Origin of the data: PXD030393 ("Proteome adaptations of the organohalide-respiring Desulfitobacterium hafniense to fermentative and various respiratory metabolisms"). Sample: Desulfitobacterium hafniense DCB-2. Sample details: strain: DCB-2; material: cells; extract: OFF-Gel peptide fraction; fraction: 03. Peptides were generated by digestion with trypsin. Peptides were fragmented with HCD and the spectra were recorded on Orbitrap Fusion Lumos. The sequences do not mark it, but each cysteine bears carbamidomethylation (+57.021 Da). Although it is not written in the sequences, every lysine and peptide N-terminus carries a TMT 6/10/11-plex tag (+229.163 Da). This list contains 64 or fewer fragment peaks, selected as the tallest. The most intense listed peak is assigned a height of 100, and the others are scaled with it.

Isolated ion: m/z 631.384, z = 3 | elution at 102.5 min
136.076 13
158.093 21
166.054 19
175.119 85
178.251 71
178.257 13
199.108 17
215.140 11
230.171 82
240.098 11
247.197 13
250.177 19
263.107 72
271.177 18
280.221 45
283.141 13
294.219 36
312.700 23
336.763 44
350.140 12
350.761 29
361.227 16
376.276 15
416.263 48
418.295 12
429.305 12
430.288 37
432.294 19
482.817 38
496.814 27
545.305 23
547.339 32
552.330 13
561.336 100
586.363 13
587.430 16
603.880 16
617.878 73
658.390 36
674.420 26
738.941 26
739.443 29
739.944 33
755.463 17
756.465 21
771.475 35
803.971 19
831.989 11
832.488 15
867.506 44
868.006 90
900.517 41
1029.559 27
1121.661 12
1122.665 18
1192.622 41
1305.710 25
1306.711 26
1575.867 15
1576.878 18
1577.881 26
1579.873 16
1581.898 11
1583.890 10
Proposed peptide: KIYEEIIEQIR (high)
Modifications: only the fixed ones; Molecular formula: C81[13C]8H148N18[15N]2O24; Calculated mass: 1891.1184 Da; Intensity explained: 51%; Cleavages seen: 9 of 10; Protein: GntR domain protein (Dhaf_3405, B8FPJ1); Taxon: Desulfitobacterium hafniense; Precursor neutral mass: 1891.130 Da
Identified fragments:
b5++: 561.336
y1: 175.119
tag ion: 230.171
b6++: 617.878
y3: 416.263
y7: 900.517
y9: 1192.622
b1++: 294.219
y5: 658.390
y6: 771.475
b8++ 2nd isotope: 739.944
b8++ isotope: 739.443
b2++: 350.761
y8: 1029.559
b4++: 496.814
y10 isotope: 1306.711
b7++: 674.420
b8++: 738.941
y10: 1305.710
y4: 545.305
y1-NH3: 158.093
b3++: 432.294
y2-NH3: 271.177
b1: 587.430
b5-H2O++: 552.330
immonium Y: 136.076
b5: 1121.661